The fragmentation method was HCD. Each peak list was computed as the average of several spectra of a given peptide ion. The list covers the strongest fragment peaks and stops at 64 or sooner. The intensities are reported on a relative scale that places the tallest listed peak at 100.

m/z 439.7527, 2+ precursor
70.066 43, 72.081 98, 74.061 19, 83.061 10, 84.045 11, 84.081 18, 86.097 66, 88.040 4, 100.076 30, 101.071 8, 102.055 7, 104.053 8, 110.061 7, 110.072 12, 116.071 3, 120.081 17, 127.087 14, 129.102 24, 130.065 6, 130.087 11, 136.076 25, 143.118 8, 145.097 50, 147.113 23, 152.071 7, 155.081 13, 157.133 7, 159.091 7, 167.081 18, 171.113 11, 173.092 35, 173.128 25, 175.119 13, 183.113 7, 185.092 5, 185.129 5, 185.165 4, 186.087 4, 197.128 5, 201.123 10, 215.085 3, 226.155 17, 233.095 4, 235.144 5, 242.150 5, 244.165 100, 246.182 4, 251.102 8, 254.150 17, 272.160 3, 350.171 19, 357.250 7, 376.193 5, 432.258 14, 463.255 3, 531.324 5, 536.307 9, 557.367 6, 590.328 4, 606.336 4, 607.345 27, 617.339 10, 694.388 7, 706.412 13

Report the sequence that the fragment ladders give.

The precursor ion at m/z 439.7527 carries charge 2+, so its neutral mass is 877.491 Da.

y ladder, starting at 19.018 for water plus a proton, read from the C-terminus:
y1 147.113: +128.095 = K
y2 244.165: +97.052 = P
y3 357.250: +113.085 = L/I
y4 536.307: +179.057 = Y(+15.99)
y5 607.345: +71.038 = A
y6 706.412: +99.067 = V
Interval from the last y ion to the full peptide (MH+): 172.09 = tentatively A + T, order unknown

Reading from the N-terminal end, the b series starts at a proton (1.007):
b2 173.092: +172.085 = tentatively A + T, order unknown
b3 272.160: +99.068 = V

What the steps support is [172.085 Da]VAY[+15.9949]LPK; they leave the rest open. L = Leu or Ile.

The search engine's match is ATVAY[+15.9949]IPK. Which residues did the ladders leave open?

172.085 Da is AT, whose residues add up to 172.085.
Peptide mass: 877.491 Da (calculated).

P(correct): 0.99
Matched peaks: [(244.165, "y2"), (72.081, "immonium V"), (86.097, "immonium L/I"), (145.097, "a2"), (70.066, "immonium P"), (173.092, "b2"), (607.345, "y5"), (136.076, "immonium Y"), (173.128, "internal TV-CO"), (129.102, "y1-H2O"), (147.113, "y1"), (74.061, "immonium T"), (350.171, "internal VAY[+15.9949]"), (84.081, "immonium K-NH3"), (254.150, "b3-H2O"), (226.155, "y2-H2O"), (155.081, "b2-H2O"), (706.412, "y6"), (171.113, "internal VA"), (130.087, "y1-NH3"), (201.123, "internal TV"), (536.307, "y4"), (143.118, "internal VA-CO"), (251.102, "internal AY[+15.9949]"), (357.250, "y3"), (183.113, "internal TV-H2O"), (272.160, "b3"), (463.255, "internal VAY[+15.9949]I")]